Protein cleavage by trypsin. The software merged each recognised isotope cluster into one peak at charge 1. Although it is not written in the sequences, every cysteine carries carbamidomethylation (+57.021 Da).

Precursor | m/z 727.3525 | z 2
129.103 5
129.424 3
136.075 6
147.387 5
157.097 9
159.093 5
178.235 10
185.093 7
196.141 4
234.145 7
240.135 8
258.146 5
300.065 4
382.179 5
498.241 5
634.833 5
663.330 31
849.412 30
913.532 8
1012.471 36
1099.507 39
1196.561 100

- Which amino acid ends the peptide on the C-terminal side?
  K, lysine.

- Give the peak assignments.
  [(129.10, "y1-H2O"), (136.08, "imm. Y"), (157.10, "internal PS-CO"), (159.09, "imm. W"), (185.09, "internal PS"), (234.15, "y2"), (240.14, "b3-H2O"), (258.15, "b3"), (663.33, "y6"), (849.41, "y7"), (1012.47, "y8"), (1099.51, "y9"), (1196.56, "y10")]

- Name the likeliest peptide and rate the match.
  #1 GSIPSYWSQDVSK (99%)